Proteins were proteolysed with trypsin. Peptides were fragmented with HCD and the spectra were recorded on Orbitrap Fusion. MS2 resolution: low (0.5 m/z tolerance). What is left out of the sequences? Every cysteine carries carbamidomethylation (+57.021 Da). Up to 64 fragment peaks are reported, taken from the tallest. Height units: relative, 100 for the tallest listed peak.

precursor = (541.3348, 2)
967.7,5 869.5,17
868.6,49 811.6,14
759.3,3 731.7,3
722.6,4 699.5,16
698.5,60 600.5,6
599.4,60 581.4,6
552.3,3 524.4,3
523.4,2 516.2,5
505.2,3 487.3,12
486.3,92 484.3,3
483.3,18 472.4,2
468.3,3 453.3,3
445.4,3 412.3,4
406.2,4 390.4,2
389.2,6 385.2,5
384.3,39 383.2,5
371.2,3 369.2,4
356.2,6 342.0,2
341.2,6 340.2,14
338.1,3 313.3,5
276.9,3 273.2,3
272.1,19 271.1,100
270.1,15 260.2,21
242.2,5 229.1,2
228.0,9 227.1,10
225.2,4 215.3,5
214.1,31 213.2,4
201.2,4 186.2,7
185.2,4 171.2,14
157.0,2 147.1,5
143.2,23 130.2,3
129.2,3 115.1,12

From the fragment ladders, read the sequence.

The precursor is at m/z 541.3348, its charge is 2+, and its neutral mass is 1080.655 Da.

The y series is read from the C-terminus and starts from water plus a proton (19.018):
y1 147.1: +128.1 = K/Q
y2 260.2: +113.1 = L/I
y3 389.2: +129.0 = E
y4 486.3: +97.1 = P
y5 599.4: +113.1 = L/I
y6 698.5: +99.1 = V
y7 811.6: +113.1 = L/I
y8 868.6: +57.0 = G
y9 967.7: +99.1 = V
From the final y ion to the whole peptide (MH+): 114.0 = perhaps N, or G + G

Starting from a proton (1.007), the b series reads from the N-terminus:
b 115.1: +114.1 = perhaps N, or G + G
b 214.1: +99.0 = V
b 271.1: +57.0 = G
b 384.3: +113.2 = L/I
b 483.3: +99.0 = V

Together the steps give [gap 114.1]VGLVLPEL(K/Q), with each open stretch written as its mass. L stands for leucine or isoleucine, which have the same mass.

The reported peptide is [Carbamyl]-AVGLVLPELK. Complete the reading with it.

The gap of 114.1 is [Carbamyl]-A, calculated 114.043.
Peptide mass: 1080.654 Da (calculated).

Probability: 0.90
Interpreted peaks:
271.1 → b3
486.3 → y4
599.4 → y5
698.5 → y6
868.6 → y8
384.3 → b4
214.1 → b2
260.2 → y2
483.3 → b5
869.5 → y8 iso1
699.5 → y6 iso1
811.6 → y7
487.3 → y4 iso1
115.1 → b1
186.2 → a2
581.4 → y5-H2O
600.5 → y5 iso1
356.2 → a4
389.2 → y3
385.2 → b4 iso1
967.7 → y9
147.1 → y1
371.2 → y3-H2O
484.3 → b5 iso1
129.2 → y1-H2O
468.3 → y4-H2O